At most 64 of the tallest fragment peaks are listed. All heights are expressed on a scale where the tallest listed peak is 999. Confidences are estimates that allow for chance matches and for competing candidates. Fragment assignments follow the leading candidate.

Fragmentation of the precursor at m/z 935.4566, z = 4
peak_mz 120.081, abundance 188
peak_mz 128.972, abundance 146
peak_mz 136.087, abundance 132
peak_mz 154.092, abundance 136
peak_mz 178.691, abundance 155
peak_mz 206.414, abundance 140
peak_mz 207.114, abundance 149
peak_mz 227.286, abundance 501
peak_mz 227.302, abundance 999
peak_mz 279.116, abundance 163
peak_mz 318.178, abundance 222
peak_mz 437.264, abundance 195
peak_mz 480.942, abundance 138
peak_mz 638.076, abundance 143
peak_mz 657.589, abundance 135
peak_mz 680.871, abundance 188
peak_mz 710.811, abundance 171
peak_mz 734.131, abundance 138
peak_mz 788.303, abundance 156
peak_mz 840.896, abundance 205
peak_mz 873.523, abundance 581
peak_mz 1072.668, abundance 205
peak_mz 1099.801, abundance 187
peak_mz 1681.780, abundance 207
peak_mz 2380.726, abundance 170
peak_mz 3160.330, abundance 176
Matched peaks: {"318.178": "y3", "873.523": "y8", "437.264": "y8++", "680.871": "y12++", "710.811": "b11++", "840.896": "b13++", "207.114": "a2", "120.081": "F immonium"}
Sequences that fit:
  SFEDLNNWREEFLIQASPSDPENFPFVVIGNK	0.60
  something else	0.40
Observed mass: 3737.797 Da

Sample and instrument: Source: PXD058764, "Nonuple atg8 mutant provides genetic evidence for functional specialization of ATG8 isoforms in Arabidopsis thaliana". The specimen is from Arabidopsis thaliana. Sample conditions: strain: Col-0; material: seedlings, 7-day-old; extract: streptavidin pull-down of biotinylated proteins, on-bead trypsin digest. The protein sample was treated with trypsin for digestion. Recorded with HCD fragmentation (instrument: Orbitrap Exploris 480).